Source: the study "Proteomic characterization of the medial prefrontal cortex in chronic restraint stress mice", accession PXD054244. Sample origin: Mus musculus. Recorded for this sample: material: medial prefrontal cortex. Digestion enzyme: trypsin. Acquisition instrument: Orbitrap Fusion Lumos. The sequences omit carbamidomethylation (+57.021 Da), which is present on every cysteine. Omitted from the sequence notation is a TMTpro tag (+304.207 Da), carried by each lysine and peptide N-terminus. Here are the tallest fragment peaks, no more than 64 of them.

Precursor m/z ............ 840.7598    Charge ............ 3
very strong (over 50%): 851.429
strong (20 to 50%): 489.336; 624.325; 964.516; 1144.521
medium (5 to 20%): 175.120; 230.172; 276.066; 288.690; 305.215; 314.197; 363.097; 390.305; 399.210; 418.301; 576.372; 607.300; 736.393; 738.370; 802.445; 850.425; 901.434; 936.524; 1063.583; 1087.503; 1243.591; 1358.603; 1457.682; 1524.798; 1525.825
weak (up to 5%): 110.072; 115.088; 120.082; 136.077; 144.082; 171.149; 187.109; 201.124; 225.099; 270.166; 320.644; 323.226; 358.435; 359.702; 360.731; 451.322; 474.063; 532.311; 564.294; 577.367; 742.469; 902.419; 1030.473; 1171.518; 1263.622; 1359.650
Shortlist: {"LASCDIVVDVGGEYNPQSHR": "99%"}
Error: +7.0 ppm; Bonds covered: 17 of 19; Protein's organism: Mus musculus; Observed mass: 2519.258 Da
Labelled peaks: 110.072 is imm. H, 136.077 is imm. Y, 175.120 is y1, 225.099 is internal-SH, 276.066 is internal-CD, 305.215 is intact tag, 363.097 is internal-SCD, 390.305 is a1, 399.210 is y3, 418.301 is b1, 489.336 is b2, 576.372 is b3, 607.300 is y5-NH3, 624.325 is y5, 736.393 is b4, 738.370 is y6, 851.429 is b5, 901.434 is y7, 936.524 is a6, 964.516 is b6, 1030.473 is y8, 1063.583 is b7, 1087.503 is y9, 1144.521 is y10, 1243.591 is y11, 1358.603 is y12, 1457.682 is y13